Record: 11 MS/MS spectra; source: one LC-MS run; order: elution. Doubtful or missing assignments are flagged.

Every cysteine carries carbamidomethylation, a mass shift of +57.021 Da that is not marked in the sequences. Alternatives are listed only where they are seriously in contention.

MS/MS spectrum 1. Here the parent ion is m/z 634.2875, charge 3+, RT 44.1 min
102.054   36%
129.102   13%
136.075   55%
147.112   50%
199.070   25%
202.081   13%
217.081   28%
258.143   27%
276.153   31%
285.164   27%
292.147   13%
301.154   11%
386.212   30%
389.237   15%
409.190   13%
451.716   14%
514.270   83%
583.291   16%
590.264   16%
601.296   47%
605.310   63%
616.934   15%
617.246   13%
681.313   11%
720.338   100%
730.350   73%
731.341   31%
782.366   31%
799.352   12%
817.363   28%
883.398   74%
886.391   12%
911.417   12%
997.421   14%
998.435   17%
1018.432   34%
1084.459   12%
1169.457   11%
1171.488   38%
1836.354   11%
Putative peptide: RQTQSESSNYDSELEK (confident, 99%)
Identified fragments: 102.054 = E immonium; 129.102 = y1-H2O+; 136.075 = Y immonium; 147.112 = y1+; 199.070 = internal-SE-H2O; 202.081 = internal-SN; 217.081 = internal-SE; 258.143 = y2-H2O+; 276.153 = y2+; 285.164 = b2+; 292.147 = b5-H2O++; 301.154 = b5++; 386.212 = b3+; 389.237 = y3+; 409.190 = b7++; 514.270 = b4+; 583.291 = b5-H2O+; 601.296 = b5+; 605.310 = y5+; 720.338 = y6+; 730.350 = b6+; 799.352 = b7-H2O+; 817.363 = b7+; 883.398 = y7+; 886.391 = b8-H2O+; 1084.459 = y9+; 1171.488 = y10+

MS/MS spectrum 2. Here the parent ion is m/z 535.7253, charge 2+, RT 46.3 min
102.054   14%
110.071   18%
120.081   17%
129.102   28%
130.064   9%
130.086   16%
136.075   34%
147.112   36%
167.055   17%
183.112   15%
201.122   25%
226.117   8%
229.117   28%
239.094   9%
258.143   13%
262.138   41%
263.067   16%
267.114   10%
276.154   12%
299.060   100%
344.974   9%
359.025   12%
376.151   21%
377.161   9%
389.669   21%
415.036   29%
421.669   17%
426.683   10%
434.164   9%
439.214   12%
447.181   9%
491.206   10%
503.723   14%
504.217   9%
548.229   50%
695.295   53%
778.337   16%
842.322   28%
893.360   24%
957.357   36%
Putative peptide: LDM(ox)FGNDDK (confident, 99%)
Identified fragments: 120.081 = F immonium; 129.102 = y1-H2O+; 130.086 = y1-NH3+; 147.112 = y1+; 201.122 = a2+; 229.117 = b2+; 262.138 = y2+; 263.067 = internal-DM(ox); 376.151 = b3+; 377.161 = y3+; 389.669 = y7-CH4SO++; 421.669 = y7++; 434.164 = internal-FGND; 491.206 = y4+; 503.723 = prec-CH4SO++; 548.229 = y5+; 695.295 = y6+; 778.337 = y7-CH4SO+; 842.322 = y7+; 893.360 = y8-CH4SO+; 957.357 = y8+

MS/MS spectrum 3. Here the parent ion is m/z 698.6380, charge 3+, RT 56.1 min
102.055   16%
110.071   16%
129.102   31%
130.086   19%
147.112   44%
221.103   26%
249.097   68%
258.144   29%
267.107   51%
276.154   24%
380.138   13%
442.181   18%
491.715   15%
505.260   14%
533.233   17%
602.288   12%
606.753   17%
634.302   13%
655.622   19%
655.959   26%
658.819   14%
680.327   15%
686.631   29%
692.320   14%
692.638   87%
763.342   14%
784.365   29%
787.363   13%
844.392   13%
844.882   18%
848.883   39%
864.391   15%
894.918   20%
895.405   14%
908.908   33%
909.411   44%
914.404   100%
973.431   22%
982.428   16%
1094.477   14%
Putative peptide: EHMESRMVTETEETQEK (confident, 99%)
Identified fragments: 102.055 = a1+; 110.071 = H immonium; 129.102 = y1-H2O+; 130.086 = y1-NH3+; 147.112 = y1+; 249.097 = b2-H2O+; 258.144 = y2-H2O+; 267.107 = b2+; 276.154 = y2+; 380.138 = b3-H2O+; 442.181 = b7-H2O++; 491.715 = b8-H2O++; 505.260 = y4+; 606.753 = b10-H2O++; 634.302 = y5+; 655.622 = y16+++; 655.959 = y16+++ M+1; 692.638 = prec-H2O+++; 763.342 = y6+; 784.365 = y13++; 848.883 = y14++; 864.391 = y7+; 914.404 = y15++; 1094.477 = y9+

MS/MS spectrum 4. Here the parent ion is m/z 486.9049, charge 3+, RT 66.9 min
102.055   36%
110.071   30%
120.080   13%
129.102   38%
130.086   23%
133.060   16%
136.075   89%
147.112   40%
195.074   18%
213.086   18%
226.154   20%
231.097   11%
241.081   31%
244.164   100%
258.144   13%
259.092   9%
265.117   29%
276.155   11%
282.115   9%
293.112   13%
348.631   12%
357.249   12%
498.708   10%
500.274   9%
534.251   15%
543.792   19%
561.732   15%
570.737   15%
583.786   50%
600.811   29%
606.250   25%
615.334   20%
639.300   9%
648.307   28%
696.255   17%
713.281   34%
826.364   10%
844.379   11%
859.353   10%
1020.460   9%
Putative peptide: EENSRDLEELPK (confident, 99%)
Identified fragments: 102.055 = a1+; 129.102 = y1-H2O+; 130.086 = y1-NH3+; 147.112 = y1+; 226.154 = y2-H2O+; 231.097 = a2+; 241.081 = b2-H2O+; 244.164 = y2+; 259.092 = b2+; 357.249 = y3+; 500.274 = y8++; 543.792 = y9++; 600.811 = y10++; 615.334 = y5+; 713.281 = b6-H2O+; 826.364 = b7-H2O+; 844.379 = b7+

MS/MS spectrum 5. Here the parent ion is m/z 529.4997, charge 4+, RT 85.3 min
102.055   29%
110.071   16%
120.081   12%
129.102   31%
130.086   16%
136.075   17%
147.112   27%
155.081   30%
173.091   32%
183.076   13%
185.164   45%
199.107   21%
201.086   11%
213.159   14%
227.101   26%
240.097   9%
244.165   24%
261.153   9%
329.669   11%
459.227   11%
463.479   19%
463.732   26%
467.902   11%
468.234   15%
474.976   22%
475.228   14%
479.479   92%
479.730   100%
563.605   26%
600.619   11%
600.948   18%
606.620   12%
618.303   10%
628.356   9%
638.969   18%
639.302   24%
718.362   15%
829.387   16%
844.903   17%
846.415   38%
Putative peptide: EAPETGEERDLMVHNIM(ox)K (likely, 70%); EAPETGEERDLM(ox)VHNIMK (unlikely, 20%)
Identified fragments, assuming the first: 102.055 = a1+; 110.071 = H immonium; 129.102 = y1-H2O+; 130.086 = y1-NH3+; 147.112 = y1+; 173.091 = a2+; 183.076 = b2-H2O+; 201.086 = b2+; 329.669 = y5++; 459.227 = internal-DLMV; 467.902 = y11+++; 468.234 = y11+++ M+1; 479.479 = y16++++; 479.730 = y16++++ M+1; 563.605 = y14+++; 606.620 = y15+++; 638.969 = y16+++; 639.302 = y16+++ M+1; 844.903 = y14++

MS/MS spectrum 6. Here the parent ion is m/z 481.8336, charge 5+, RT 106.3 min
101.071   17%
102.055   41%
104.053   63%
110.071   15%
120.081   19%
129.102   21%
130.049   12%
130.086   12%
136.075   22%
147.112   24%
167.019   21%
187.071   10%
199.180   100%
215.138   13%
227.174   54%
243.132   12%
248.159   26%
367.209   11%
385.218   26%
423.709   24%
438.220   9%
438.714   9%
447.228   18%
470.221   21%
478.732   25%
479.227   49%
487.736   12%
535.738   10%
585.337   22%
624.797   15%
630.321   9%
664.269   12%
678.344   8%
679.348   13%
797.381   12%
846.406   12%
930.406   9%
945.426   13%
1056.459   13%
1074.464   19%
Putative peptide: LLEGEESRLESGMQNM(ox)SIHTK (probable, 90%)
Identified fragments: 101.071 = Q immonium; 102.055 = E immonium; 104.053 = M immonium; 110.071 = H immonium; 129.102 = y1-H2O+; 130.086 = y1-NH3+; 147.112 = y1+; 187.071 = internal-EG; 199.180 = a2+; 215.138 = internal-LE-CO; 227.174 = b2+; 243.132 = internal-LE; 248.159 = y2+; 367.209 = y3-H2O+; 385.218 = y3+; 423.709 = y7++; 478.732 = y8-H2O++; 479.227 = y8-NH3++; 487.736 = y8++; 585.337 = y5+; 846.406 = y7+; 945.426 = b17-H2O++

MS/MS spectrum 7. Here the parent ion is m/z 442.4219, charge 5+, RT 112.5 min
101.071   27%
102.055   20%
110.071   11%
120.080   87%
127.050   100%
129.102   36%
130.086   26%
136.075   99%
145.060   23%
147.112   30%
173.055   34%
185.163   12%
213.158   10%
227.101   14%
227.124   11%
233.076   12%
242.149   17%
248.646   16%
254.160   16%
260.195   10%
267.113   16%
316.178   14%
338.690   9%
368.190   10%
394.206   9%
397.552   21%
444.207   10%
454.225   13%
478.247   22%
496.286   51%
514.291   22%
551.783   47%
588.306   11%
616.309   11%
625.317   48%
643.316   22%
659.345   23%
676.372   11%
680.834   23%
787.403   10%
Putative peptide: GDPRIEYQFFEDRHSAIK (probable, 90%)
Identified fragments: 101.071 = Q immonium; 102.055 = E immonium; 110.071 = H immonium; 120.080 = F immonium; 129.102 = y1-H2O+; 130.086 = y1-NH3+; 136.075 = Y immonium; 145.060 = a2+; 147.112 = y1+; 173.055 = b2+; 254.160 = internal-PR; 260.195 = y2+; 368.190 = y9+++; 478.247 = y8++; 496.286 = internal-PRIE; 551.783 = y9++; 616.309 = y10-H2O++; 625.317 = y10++; 659.345 = internal-PRIEY; 680.834 = y11-NH3++; 787.403 = internal-PRIEYQ

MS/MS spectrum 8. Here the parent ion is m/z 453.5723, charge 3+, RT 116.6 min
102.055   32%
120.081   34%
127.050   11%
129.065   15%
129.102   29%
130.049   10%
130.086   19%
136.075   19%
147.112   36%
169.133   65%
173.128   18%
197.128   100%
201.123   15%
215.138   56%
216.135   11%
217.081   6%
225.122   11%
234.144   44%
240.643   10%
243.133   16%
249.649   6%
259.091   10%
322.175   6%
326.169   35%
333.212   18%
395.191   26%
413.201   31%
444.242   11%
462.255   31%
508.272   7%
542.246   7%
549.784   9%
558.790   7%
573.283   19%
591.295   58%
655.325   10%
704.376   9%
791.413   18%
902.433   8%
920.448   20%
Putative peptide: EIPVESIEEVSK (confident, 99%)
Identified fragments: 102.055 = a1+; 129.102 = y1-H2O+; 130.086 = y1-NH3+; 147.112 = y1+; 169.133 = internal-PV-CO; 173.128 = internal-SI-CO; 197.128 = internal-PV; 201.123 = internal-SI; 215.138 = a2+; 216.135 = y2-H2O+; 217.081 = internal-ES; 225.122 = b2-H2O+; 234.144 = y2+; 243.133 = b2+; 259.091 = internal-EE; 322.175 = b3-H2O+; 326.169 = internal-PVE; 333.212 = y3+; 413.201 = internal-PVES; 444.242 = y4-H2O+; 462.255 = y4+; 549.784 = y10-H2O++; 558.790 = y10++; 573.283 = y5-H2O+; 591.295 = y5+; 655.325 = b6+; 704.376 = y6+; 791.413 = y7+; 902.433 = y8-H2O+; 920.448 = y8+

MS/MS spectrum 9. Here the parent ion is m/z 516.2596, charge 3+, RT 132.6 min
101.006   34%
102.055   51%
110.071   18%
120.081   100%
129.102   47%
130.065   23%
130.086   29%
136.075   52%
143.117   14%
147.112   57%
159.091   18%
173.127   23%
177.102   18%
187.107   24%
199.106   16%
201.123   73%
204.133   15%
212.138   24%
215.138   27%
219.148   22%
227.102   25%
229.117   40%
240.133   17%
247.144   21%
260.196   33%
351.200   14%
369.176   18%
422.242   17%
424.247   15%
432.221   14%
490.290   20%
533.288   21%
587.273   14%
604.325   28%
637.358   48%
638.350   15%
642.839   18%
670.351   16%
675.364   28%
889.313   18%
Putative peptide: VEPSDN(deam)GPLFTELK (probable, 90%)
Identified fragments: 102.055 = E immonium; 120.081 = F immonium; 129.102 = y1-H2O+; 130.086 = y1-NH3+; 147.112 = y1+; 201.123 = a2+; 229.117 = b2+; 260.196 = y2+; 424.247 = y7++; 490.290 = y4+; 637.358 = y5+

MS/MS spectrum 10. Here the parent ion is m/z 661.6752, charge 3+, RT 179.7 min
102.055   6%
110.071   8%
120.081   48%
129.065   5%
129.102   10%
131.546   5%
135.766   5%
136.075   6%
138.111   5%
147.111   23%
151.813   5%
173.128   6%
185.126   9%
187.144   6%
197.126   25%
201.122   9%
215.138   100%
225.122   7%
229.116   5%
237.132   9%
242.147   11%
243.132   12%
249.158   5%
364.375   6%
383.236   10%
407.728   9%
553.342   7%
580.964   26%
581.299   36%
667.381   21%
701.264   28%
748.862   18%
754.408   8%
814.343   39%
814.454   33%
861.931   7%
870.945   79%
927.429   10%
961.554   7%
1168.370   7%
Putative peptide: EIPN(deam)GNTSELIFNAVHVK (likely, 75%); EIPNGN(deam)TSELIFNAVHVK (unlikely, 15%)
Identified fragments, assuming the first: 102.055 = a1+; 110.071 = H immonium; 120.081 = F immonium; 129.102 = y1-H2O+; 147.111 = y1+; 215.138 = a2+; 225.122 = b2-H2O+; 237.132 = internal-VH; 243.132 = b2+; 383.236 = y3+; 407.728 = y7++; 553.342 = y5+; 580.964 = y16+++; 581.299 = y16+++ M+1; 667.381 = y6+; 814.343 = b8+; 814.454 = y7+; 861.931 = y16-H2O++; 870.945 = y16++

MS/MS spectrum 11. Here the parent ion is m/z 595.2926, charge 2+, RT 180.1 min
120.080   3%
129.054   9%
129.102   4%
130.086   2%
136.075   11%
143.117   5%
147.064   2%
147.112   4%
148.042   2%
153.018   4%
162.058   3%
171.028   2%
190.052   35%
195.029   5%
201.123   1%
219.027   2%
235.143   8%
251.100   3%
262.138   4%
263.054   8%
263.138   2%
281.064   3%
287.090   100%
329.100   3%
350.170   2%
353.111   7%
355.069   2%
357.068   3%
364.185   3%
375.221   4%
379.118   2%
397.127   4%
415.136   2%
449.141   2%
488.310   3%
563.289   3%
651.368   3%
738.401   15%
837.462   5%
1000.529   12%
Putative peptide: (ac)-M(ox)YVSYLLDK (confident, 99%)
Identified fragments: 129.102 = y1-H2O+; 130.086 = y1-NH3+; 136.075 = Y immonium; 147.112 = y1+; 162.058 = a1+; 190.052 = b1+; 262.138 = y2+; 350.170 = internal-YVS; 353.111 = b2+; 364.185 = internal-SYL; 375.221 = y3+; 488.310 = y4+; 563.289 = prec-CH4SO++; 651.368 = y5+; 738.401 = y6+; 837.462 = y7+; 1000.529 = y8+

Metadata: The sample comes from Homo sapiens. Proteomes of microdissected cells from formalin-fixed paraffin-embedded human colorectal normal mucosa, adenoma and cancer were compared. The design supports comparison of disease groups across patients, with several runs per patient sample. Sample conditions: material: colorectal tissue, microdissected cells (FFPE); clinical group: adenoma. Enzymatic digestion was performed using trypsin. Dissociation method: HCD.